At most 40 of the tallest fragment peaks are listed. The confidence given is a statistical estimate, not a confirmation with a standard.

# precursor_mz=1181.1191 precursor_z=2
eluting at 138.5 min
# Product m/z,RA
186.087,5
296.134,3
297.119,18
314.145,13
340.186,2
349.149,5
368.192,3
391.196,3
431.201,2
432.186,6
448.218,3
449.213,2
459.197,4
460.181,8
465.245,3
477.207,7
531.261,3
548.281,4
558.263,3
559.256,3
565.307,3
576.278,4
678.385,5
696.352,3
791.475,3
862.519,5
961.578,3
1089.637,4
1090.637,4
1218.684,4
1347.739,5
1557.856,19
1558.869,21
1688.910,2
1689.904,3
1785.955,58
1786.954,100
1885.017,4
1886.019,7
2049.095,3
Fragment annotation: 565.307 = y5 | 678.385 = y6 +I | 791.475 = y7 +I | 862.519 = y8 +A | 961.578 = y9 +V | 1089.637 = y10 +Q | 1218.684 = y11 +E | 1347.739 = y12 +E | 1557.856 = y14 +PI | 1688.910 = y15 +M | 1785.955 = y16 +P | 1885.017 = y17 +V | 186.087 = b2 +QG | 314.145 = b3 +Q | 477.207 = b4 +Y | 576.278 = b5 +V | 548.281 = y5-NH3 | 296.134 = b3-H2O | 297.119 = b3-NH3 | 459.197 = b4-H2O | 460.181 = b4-NH3 | 558.263 = b5-H2O | 559.256 = b5-NH3 | 449.213 = a4 | 340.186 = int(PIE) | 349.149 = int(GQY) | 391.196 = int(QYV) | 448.218 = int(GQYV) | 696.352 = int(PIEEQV) | 1090.637 = y10 M+1 | 1558.869 = y14 M+1 | 1689.904 = y15 M+1 | 1786.954 = y16 M+1 | 1886.019 = y17 M+1
Top hit: QGQYVPMPIEEQVAIIYAGVR
How sure: firm, 99%
Mods: none
Chemical formula: C107H169N27O31S
Theoretical neutral mass: 2360.2199 Da
Precursor mass error: +1.6 ppm
Share of listed intensity explained: 94%
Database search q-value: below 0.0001
Observed mass: 2360.224 Da
Order taken from the database: Q1-G2, P8-I9, Y17-R21

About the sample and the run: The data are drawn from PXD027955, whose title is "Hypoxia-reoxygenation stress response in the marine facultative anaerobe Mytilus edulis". Species: Mytilus edulis. The sample: material: digestive gland mitochondria; extract: phosphoprotein enrichment; treatment: normoxic control. Digestion enzyme: trypsin. The instrument used was Q Exactive.